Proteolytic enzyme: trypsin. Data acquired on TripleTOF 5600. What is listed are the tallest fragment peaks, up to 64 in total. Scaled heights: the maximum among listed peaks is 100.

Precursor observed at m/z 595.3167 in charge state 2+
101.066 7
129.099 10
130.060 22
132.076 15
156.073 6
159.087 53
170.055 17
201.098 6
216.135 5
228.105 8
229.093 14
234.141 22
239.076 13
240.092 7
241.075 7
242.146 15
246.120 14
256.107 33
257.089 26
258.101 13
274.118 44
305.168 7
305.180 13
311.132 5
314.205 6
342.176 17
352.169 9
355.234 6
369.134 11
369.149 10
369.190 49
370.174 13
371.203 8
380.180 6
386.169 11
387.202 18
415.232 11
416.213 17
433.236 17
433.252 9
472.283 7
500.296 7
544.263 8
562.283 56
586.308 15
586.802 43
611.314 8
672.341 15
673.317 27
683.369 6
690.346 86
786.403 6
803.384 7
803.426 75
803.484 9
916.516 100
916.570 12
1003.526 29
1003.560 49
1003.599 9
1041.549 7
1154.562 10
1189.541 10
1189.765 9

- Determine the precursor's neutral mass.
  The calculation (m/z − 1.00728) × 2 returns 1188.619 Da.

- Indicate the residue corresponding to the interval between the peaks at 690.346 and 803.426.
  The gap is 113.080, which matches leucine or isoleucine (L/I), residue mass 113.084.

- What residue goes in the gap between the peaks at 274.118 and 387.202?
  The gap equals 113.084 and corresponds to leucine or isoleucine (L/I), which has a residue mass of 113.084.

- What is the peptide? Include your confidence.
  1) WSLLQEQGTK: confident, 99%

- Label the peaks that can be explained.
  246.120 [a2], 256.107 [b2-H2O], 274.118 [b2], 305.180 [y3], 314.205 [internal-SLL], 355.234 [internal-LLQ], 369.190 [b3-H2O], 386.169 [internal-QEQ], 387.202 [b3], 415.232 [y4-H2O], 416.213 [y4-NH3], 433.236 [y4], 500.296 [b4], 544.263 [y5-H2O], 562.283 [y5], 586.308 [precursor-H2O^2], 586.802 [precursor-NH3^2], 611.314 [b5-NH3], 672.341 [y6-H2O], 673.317 [y6-NH3], 690.346 [y6], 786.403 [y7-NH3], 803.426 [y7], 916.516 [y8], 1003.526 [y9]

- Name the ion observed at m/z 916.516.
  m/z 916.516 = y8; the last 8 residues (LLQEQGTK), charge 1+.

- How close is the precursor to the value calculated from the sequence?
  Theoretical m/z 595.3142; mass error +4.2 ppm.

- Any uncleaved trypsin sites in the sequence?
  None were missed.

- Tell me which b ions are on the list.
  b2, b3 and b4.